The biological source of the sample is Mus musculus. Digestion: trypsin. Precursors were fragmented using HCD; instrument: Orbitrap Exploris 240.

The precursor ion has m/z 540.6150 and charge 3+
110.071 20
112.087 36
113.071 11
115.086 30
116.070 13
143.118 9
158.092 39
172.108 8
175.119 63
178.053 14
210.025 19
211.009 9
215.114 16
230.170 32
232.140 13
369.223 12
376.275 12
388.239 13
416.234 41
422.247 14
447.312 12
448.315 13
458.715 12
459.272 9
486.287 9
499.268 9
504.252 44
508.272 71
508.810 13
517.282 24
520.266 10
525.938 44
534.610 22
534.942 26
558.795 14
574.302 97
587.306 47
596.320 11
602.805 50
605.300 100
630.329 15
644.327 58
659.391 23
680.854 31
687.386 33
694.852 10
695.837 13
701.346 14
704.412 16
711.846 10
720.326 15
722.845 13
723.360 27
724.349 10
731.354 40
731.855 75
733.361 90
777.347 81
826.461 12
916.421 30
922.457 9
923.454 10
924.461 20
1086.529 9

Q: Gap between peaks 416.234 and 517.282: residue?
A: Measured gap 101.048 versus residue mass 101.048: a match to threonine (T).

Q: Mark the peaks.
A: 175.119 = y(1) | 232.140 = y(2) | 504.252 = y(5) | 605.300 = y(6) | 720.326 = y(7) | 777.347 = y(8) | 602.805 = y(12)^2 | 416.234 = b(2) | 517.282 = b(3) | 574.302 = b(4) | 687.386 = b(5) | 422.247 = b(6)^2 | 508.272 = b(8)^2 | 558.795 = b(9)^2 | 587.306 = b(10)^2 | 644.327 = b(11)^2 | 694.852 = b(12)^2 | 723.360 = b(13)^2 | 158.092 = y(1)-NH3 | 215.114 = y(2)-NH3 | 916.421 = y(9)-NH3 | 458.715 = y(9)-NH3^2 | 1086.529 = y(11)-NH3 | 499.268 = b(3)-H2O | 826.461 = b(6)-NH3 | 388.239 = a(2) | 659.391 = a(5) | 534.610 = precursor-H2O^3 | 534.942 = precursor-NH3^3 | 112.087 = R-NH3 immonium | 230.170 = cleaved tag

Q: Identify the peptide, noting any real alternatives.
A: [TMT6plex]-GETGLRGDTGNTGR
Chance of being right: 99%
Other candidates: none in contention

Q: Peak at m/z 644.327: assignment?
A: m/z 644.327 is identified as b(11)^2, representing the first 11 residues (GETGLRGDTGN), charge 2+.

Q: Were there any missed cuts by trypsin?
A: 1 (after R6).

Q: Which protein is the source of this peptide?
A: Collagen alpha-2(I) chain (Col1a2, Q01149), residues 664 to 677.

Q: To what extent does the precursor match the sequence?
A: From the calculated m/z, 540.6148, an error of +0.4 ppm follows.